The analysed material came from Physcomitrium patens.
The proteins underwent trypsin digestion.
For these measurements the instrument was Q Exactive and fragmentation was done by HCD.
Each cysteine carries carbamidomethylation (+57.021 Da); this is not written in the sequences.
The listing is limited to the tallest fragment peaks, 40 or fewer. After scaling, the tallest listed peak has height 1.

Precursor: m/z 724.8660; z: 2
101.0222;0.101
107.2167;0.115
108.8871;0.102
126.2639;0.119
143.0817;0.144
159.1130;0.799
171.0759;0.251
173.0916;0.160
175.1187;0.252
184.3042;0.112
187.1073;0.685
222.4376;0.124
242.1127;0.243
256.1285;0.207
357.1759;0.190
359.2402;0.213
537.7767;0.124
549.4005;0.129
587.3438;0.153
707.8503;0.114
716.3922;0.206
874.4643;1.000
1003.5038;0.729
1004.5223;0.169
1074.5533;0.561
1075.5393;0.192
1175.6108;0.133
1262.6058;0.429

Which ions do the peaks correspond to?
y1 175.12, y3 359.24, y5 587.34, y6 716.39, y8 874.46, y9 1003.50, y10 1074.55, y10(2+) 537.78, y11 1175.61, y12 1262.61, b2 187.11, b3-18 256.13, b4-18 357.18, a2 159.11, internal TA 173.09

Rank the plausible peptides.
SVSTAEGTELDAIR
Estimated probability: 99%